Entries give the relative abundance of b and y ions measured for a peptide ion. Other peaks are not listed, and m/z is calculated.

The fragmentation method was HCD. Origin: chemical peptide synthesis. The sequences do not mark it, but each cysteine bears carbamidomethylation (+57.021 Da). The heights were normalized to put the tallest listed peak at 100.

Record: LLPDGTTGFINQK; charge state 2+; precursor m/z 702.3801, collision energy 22
589.296 (100) y11 2+
227.175 (6) b2
1177.585 (5) y11
645.838 (2) y12 2+
389.214 (1) y3

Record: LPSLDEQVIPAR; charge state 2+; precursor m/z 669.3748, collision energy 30
612.833 (100) y11 2+
343.209 (68) y3
1127.605 (58) y10
927.489 (47) y8
812.462 (27) y7
456.293 (25) y4
683.420 (22) y6
1040.573 (22) y9
555.361 (19) y5
298.176 (17) b3
882.457 (15) b8
211.144 (13) b2
1224.658 (11) y11
175.119 (7) y1
526.287 (7) b5
995.541 (6) b9
655.330 (4) b6
783.388 (4) b7
411.260 (3) b4
246.156 (2) y2

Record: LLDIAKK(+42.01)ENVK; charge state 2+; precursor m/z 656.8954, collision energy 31
342.202 (100) b3
858.504 (95) y7
1086.615 (74) y9
543.811 (73) y9 2+
600.353 (54) y10 2+
787.467 (52) y6
659.372 (44) y5
227.175 (37) b2
971.588 (29) y8
486.298 (27) y8 2+
147.113 (22) y1
429.756 (16) y7 2+
489.267 (13) y4
360.224 (10) y3
1067.609 (10) b9
246.181 (9) y2
1166.678 (8) b10
394.237 (7) y6 2+
455.286 (7) b4
526.324 (7) b5
953.567 (6) b8
534.308 (5) b9 2+
824.524 (5) b7
1199.699 (5) y10
583.843 (4) b10 2+
654.419 (2) b6

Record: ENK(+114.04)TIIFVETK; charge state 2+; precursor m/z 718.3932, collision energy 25
950.556 (100) y8
623.340 (92) y5
736.424 (89) y6
849.508 (49) y7
596.850 (47) y9 2+
377.203 (42) y3
248.160 (40) y2
476.271 (38) y4
486.231 (35) b3
1192.694 (23) y9
653.872 (18) y10 2+
813.446 (15) b6
147.113 (14) y1
1059.583 (8) b8
1188.626 (8) b9
244.093 (7) b2

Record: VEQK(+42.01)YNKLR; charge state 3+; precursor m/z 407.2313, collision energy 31
693.404 (100) y5
530.341 (66) y4
863.510 (52) y6
175.119 (44) y1
432.259 (38) y6 2+
288.203 (30) y2
416.298 (27) y3
496.288 (22) y7 2+
560.809 (21) y8 2+
229.118 (14) b2
347.206 (11) y5 2+
208.653 (2) y3 2+

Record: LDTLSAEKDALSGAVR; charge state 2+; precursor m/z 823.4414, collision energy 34
1203.633 (100) y12
673.399 (76) y7
788.426 (67) y8
916.521 (62) y9
330.166 (59) b3
1045.564 (59) y10
1116.601 (52) y11
229.118 (48) b2
489.278 (28) y5
175.119 (26) y1
709.386 (24) y14 2+
658.862 (13) y13 2+
1316.717 (13) y13
402.246 (12) y4
458.764 (10) y9 2+
766.899 (8) y15 2+
1417.765 (7) y14
973.484 (5) b9
274.187 (3) y2
443.250 (2) b4
523.285 (2) y10 2+
530.282 (2) b5
558.804 (2) y11 2+
730.362 (2) b7
1044.521 (2) b10

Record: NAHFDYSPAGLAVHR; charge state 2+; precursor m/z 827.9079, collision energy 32
735.368 (100) y13 2+
1332.670 (93) y12
323.146 (85) b3
1185.601 (85) y11
820.479 (79) y8
907.511 (57) y9
1070.574 (57) y10
585.242 (28) b5
175.119 (23) y1
470.215 (20) b4
312.178 (14) y2
748.305 (13) b6
835.337 (12) b7
482.283 (9) y4
770.886 (9) y14 2+
652.389 (8) y6
411.246 (6) y3
723.426 (5) y7
1244.569 (4) b12
1343.638 (4) b13
595.367 (3) y5
666.838 (3) y12 2+
1173.532 (3) b11
1469.728 (3) y13
1480.697 (3) b14
1003.427 (2) b9
1060.448 (2) b10

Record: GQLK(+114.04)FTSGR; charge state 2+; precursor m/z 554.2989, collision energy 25
567.289 (100) y5
461.759 (81) y7 2+
809.426 (74) y6
186.087 (62) b2
922.510 (62) y7
420.220 (37) y4
541.309 (28) b4
299.171 (21) b3
319.172 (21) y3
525.788 (18) y8 2+
688.378 (14) b5
405.217 (12) y6 2+
232.140 (11) y2
789.425 (10) b6
876.457 (5) b7
175.119 (4) y1
933.479 (1) b8